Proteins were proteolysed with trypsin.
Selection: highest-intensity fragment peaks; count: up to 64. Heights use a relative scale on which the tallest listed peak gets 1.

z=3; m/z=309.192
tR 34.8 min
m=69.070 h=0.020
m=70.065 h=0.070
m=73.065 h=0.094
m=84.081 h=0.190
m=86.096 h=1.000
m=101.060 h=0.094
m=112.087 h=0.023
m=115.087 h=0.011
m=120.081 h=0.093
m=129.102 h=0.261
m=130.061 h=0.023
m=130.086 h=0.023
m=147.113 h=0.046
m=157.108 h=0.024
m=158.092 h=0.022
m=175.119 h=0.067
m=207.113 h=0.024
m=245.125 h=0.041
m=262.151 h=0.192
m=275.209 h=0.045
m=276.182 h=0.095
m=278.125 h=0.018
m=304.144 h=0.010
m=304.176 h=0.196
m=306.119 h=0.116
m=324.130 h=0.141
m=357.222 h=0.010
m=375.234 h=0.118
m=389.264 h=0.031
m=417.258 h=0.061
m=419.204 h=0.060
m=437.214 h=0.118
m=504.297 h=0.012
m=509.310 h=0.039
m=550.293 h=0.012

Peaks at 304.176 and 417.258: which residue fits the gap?
They sit 113.082 apart, and that matches leucine or isoleucine (L/I) (residue mass 113.084).

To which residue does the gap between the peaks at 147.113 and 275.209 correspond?
Delta = 128.096; match: lysine (K) (residue mass 128.095).

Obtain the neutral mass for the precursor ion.
The neutral mass is 924.554 Da, from (m/z − 1.00728) × 3.

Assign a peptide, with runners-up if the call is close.
  RFLSFKK - 99%

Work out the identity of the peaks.
y1 at 147.113; y2 at 275.209; y4 at 509.310; b2 at 304.176; b3 at 417.258; b4 at 504.297; y1-H2O at 129.102; y1-NH3 at 130.086; a2 at 276.182; a3 at 389.264; imm(K-NH3) at 84.081; imm(L/I) at 86.096; imm(R-NH3) at 112.087; imm(F) at 120.081

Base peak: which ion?
The annotation at m/z 86.096 is imm(L/I), which stands for the immonium ion of leucine or isoleucine.

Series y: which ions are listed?
y1, y2 and y4.

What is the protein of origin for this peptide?
Queuine tRNA-ribosyltransferase (tgt, O08314, Helicobacter pylori), residues 354 to 360.